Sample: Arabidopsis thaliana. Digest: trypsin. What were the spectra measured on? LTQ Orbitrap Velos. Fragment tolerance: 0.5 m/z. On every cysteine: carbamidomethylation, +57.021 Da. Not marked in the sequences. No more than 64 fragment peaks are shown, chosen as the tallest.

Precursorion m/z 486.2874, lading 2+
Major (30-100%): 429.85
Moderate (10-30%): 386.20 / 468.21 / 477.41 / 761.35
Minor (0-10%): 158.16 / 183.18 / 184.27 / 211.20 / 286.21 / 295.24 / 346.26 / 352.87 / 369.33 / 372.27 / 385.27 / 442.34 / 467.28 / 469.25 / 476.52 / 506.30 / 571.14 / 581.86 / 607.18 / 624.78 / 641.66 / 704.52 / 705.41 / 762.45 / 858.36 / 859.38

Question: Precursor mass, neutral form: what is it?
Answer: The expression (m/z − 1.00728) × 2 evaluates to 970.560 Da.

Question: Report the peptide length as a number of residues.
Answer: Peptide length = 9 residues.

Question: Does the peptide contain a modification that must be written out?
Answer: Nope.

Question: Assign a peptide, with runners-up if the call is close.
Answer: IPGPTAFLR [very high]

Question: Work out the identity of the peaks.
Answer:
- 506.30: y4
- 607.18: y5
- 704.52: y6
- 352.87: y6^2+
- 761.35: y7
- 858.36: y8
- 429.85: y8^2+
- 211.20: b2
- 372.27: y7-H2O^2+
- 477.41: precursor-H2O^2+
- 705.41: y6 isotope
- 762.45: y7 isotope
- 859.38: y8 isotope

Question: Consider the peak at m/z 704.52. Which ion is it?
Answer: That peak, m/z 704.52, is y6: the last 6 residues (PTAFLR), charge 1+.

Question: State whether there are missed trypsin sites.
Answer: Zero missed sites.